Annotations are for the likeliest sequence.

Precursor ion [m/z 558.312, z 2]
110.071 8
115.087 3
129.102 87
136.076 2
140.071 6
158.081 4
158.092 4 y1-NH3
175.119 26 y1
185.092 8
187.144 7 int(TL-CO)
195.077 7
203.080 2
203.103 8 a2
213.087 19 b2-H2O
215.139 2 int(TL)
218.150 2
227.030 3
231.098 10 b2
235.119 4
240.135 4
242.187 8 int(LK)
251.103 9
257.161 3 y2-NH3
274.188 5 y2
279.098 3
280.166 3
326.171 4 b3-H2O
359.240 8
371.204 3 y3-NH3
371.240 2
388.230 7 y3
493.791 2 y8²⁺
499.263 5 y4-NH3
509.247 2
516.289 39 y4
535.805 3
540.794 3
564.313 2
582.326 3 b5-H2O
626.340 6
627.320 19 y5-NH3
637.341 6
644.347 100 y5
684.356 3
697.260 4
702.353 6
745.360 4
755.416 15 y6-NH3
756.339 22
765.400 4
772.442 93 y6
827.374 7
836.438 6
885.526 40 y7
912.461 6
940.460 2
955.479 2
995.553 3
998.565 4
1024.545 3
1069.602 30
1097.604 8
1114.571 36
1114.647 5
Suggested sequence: ETLKQQNVR [0.99]
Elemental formula: C46H82N16O16 | Share of listed intensity explained: 55% | Bond coverage: 8 of 8 | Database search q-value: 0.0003 | Neutral mass: 1114.609 Da
Probably co-isolated: AANRNNDALR/2 at m/z 557.79, with y3 359.240, y6 702.353, b7 756.339, b8 827.374, b9 940.460

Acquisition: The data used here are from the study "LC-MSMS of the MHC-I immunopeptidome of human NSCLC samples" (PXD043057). The biological material was derived from Homo sapiens. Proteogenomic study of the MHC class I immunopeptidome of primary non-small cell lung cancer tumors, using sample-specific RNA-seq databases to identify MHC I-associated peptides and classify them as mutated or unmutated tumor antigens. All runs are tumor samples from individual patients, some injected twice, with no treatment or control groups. Sample details: material: lung tumor tissue; clinical group: non-small cell lung carcinoma; extract: MHC class I immunoprecipitation (W6/32), eluted peptides. The spectra come from peptides that were not subjected to protease digestion. Spectra from orbitrap.